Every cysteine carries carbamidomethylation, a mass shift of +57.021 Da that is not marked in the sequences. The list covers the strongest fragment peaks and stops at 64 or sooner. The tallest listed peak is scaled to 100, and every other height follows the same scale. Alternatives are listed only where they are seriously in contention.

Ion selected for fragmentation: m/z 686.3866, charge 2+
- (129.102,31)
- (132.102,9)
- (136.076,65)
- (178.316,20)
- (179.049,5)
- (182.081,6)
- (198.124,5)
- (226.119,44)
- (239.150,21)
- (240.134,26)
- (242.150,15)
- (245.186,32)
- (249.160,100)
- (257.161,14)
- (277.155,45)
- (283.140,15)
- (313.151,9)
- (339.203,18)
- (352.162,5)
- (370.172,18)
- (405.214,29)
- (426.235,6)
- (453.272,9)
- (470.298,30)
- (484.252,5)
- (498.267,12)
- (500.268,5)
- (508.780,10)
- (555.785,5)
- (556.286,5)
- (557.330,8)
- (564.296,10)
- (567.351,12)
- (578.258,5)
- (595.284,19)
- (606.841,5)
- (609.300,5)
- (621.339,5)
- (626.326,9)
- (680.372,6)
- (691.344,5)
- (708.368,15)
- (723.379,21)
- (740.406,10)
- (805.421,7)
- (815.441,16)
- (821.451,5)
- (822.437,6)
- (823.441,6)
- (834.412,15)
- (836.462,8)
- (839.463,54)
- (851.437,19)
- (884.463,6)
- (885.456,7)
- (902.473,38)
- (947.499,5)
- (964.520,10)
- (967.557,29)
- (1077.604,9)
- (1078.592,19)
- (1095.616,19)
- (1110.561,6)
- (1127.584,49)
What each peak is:
132.102  y1
136.076  imm. Y
198.124  PQ-CO internal
226.119  PQ internal
242.150  LQ internal
245.186  y2
249.160  a2
257.161  QK internal
277.155  b2
283.140  PGQ internal
313.151  QSP internal
339.203  PQL internal
370.172  PGQS internal
405.214  b3
426.235  SPQL internal
453.272  y4-NH3
470.298  y4
500.268  b9^2
555.785  b10-NH3^2
556.286  b10-NH3^2 M+1
557.330  y5
564.296  b10^2
595.284  PGQSPQ internal
815.441  b7
821.451  y8-H2O
822.437  y8-NH3
839.463  y8
884.463  b8-H2O
902.473  b8
967.557  y9
1077.604  y10-H2O
1078.592  y10-NH3
1095.616  y10
1110.561  b10-NH3
1127.584  b10
Leading candidate: YLQKPGQSPQLL [near certain, 99%]
Calculated mass: 1370.7558 Da; Explained intensity: 71%; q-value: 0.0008; Precursor neutral mass: 1370.759 Da

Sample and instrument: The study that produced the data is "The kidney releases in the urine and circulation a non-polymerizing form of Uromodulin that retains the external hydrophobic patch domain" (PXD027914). The sample originates from Homo sapiens. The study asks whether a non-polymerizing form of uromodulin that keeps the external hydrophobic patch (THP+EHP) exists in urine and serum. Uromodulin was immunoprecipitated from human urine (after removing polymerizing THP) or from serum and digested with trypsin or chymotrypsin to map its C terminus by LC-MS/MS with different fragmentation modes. Sample details: method: Orbitrap Fusion Lumos, chymotrypsin digest, EThcD. The proteins were cleaved with chymotrypsin. Fragmentation | HCD.